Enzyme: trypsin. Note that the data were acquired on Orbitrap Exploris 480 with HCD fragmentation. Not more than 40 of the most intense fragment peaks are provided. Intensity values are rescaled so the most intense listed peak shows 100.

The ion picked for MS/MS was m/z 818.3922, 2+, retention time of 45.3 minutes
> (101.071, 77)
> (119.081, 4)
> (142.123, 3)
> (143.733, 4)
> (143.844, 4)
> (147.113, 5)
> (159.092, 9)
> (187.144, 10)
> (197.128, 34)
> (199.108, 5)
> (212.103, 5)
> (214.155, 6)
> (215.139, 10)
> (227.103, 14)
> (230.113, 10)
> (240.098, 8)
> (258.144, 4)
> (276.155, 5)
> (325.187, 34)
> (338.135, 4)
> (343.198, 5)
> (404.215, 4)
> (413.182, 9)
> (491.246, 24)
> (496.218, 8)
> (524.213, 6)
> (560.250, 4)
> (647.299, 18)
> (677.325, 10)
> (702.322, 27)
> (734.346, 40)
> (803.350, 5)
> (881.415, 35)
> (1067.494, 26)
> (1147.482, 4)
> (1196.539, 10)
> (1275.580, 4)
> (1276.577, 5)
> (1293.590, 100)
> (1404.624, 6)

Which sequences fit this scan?
1. LTQPEWFGWSQEK, probability 99%

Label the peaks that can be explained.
[(1293.59, "y10"), (101.07, "imm Q"), (734.35, "y6"), (881.42, "y7"), (197.13, "b2-H2O"), (325.19, "b3-H2O"), (702.32, "y11-H2O++"), (1067.49, "y8"), (491.25, "y4"), (647.30, "y10++"), (227.10, "internal PE"), (1196.54, "y9"), (187.14, "a2"), (677.33, "y5"), (230.11, "internal TQ"), (215.14, "b2"), (159.09, "imm W"), (413.18, "internal PEW"), (1404.62, "y11-NH3"), (147.11, "y1"), (343.20, "b3"), (199.11, "internal PE-CO"), (212.10, "internal TQ-H2O"), (1276.58, "y10-H2O 13C"), (276.16, "y2"), (803.35, "internal PEWFGW"), (404.22, "y3"), (1275.58, "y10-H2O"), (258.14, "y2-H2O"), (560.25, "internal PEWF")]

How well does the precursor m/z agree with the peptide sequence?
Error -1.9 ppm vs. calculated m/z 818.3937.

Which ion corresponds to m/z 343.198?
The peak at m/z 343.198 belongs to b3, i.e. the first 3 residues (LTQ), charge 1+.